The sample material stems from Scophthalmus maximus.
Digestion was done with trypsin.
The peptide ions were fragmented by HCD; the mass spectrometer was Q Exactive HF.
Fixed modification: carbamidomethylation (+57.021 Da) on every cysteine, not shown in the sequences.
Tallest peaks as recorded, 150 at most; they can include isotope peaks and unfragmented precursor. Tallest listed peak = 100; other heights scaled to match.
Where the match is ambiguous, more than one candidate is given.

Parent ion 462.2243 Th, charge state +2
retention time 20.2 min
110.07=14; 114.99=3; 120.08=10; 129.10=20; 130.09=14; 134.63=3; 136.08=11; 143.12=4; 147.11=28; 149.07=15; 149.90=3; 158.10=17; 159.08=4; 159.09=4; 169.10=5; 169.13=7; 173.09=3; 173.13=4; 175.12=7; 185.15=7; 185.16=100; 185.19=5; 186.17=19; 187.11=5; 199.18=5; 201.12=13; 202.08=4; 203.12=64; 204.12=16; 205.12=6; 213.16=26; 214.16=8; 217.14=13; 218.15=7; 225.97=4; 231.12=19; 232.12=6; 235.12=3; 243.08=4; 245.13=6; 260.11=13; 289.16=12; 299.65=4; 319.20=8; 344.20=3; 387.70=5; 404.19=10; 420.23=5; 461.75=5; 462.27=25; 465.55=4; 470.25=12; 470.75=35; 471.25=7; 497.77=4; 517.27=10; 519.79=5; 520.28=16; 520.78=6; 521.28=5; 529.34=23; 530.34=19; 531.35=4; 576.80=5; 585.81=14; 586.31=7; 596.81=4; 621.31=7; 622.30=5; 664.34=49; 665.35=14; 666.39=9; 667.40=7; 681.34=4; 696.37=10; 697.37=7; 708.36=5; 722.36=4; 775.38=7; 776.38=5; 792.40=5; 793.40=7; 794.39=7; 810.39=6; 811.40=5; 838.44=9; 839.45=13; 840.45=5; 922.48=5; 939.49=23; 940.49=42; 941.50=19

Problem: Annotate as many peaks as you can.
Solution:
175.12  y1
289.16  y3
404.19  y4
517.27  y5
664.34  y6
792.40  y7
260.11  b2
775.38  y7-NH3
243.08  b2-NH3
120.08  Imm-F
665.35  y6 isotope
776.38  y7-NH3 isotope

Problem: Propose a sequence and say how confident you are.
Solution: MQFIDGGR [0.99]

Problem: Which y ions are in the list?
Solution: y1, y3, y4, y5, y6 and y7.

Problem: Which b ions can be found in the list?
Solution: b2.

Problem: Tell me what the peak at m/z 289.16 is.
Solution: That peak, m/z 289.16, is y3: the last 3 residues (GGR), charge 1+.